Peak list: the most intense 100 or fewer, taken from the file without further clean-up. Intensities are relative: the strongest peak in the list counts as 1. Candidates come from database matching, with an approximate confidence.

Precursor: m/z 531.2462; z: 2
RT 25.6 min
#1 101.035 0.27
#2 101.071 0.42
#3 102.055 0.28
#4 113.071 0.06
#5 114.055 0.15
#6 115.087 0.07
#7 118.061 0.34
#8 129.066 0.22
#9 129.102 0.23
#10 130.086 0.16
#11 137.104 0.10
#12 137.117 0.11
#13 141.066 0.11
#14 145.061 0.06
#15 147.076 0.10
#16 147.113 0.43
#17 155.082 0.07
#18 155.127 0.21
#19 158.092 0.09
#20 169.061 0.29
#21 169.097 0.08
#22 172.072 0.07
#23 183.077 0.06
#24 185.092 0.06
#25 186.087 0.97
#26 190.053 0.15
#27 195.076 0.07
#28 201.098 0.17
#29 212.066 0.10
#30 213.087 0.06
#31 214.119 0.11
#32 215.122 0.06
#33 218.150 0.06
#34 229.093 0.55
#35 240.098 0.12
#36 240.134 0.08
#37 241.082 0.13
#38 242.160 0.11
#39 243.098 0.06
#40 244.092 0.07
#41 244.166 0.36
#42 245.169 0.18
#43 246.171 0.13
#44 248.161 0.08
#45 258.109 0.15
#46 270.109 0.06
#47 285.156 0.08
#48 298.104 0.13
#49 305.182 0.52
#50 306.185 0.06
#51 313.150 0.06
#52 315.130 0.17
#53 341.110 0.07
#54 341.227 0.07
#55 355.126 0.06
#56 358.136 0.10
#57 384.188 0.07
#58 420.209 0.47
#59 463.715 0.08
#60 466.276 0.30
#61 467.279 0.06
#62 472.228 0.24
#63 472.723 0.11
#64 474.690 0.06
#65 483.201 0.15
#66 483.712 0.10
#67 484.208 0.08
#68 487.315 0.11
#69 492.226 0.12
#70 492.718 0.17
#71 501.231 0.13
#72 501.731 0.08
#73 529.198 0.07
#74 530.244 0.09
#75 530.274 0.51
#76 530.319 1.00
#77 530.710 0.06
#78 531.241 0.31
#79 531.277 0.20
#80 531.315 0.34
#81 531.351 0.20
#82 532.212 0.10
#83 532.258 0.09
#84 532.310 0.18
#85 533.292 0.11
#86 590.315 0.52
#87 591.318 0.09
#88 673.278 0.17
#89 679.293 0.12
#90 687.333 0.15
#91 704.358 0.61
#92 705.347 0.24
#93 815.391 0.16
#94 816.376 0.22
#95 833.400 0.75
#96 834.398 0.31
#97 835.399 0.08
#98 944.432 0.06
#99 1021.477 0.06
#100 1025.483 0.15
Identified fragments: 147.11 [y1], 248.16 [y2], 305.18 [y3], 420.21 [y4], 533.29 [y5], 590.32 [y6], 704.36 [y7], 833.40 [y8], 101.04 [b1], 229.09 [b2], 358.14 [b3], 529.20 [b5], 129.10 [y1-H2O], 130.09 [y1-NH3], 687.33 [y7-NH3], 815.39 [y8-H2O], 816.38 [y8-NH3], 944.43 [y9-NH3], 472.23 [y9-H2O++], 472.72 [y9-NH3++], 212.07 [b2-NH3], 341.11 [b3-NH3], 201.10 [a2], 285.16 [internal NGL], 101.07 [immonium Q], 102.06 [immonium E], 306.19 [y3 13C], 591.32 [y6 13C], 834.40 [y8 13C], 835.40 [y8 13C2]
Interpretation: [+43.0058]-GQENGLDGTK - high, 99%
Modifications: carbamylation on the N-terminus; Chemical formula: C41H68N14O19; Monoisotopic mass: 1060.4785 Da; Error: -0.6 ppm; From protein: Ubiquitin-associated protein 2-like (UBAP2L, Q14157); Protein positions: 152-161; Order not fixed by the main ion series: none

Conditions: The sample was taken from Homo sapiens. Sample conditions: material: cells; strain: 143B.TK- and its rho0 derivative (mixed); method: SILAC labelling, Q Exactive; silac mix: rho0 cells versus parental 143B.TK- cells. Proteins were digested with trypsin. Peptide fragmentation: HCD.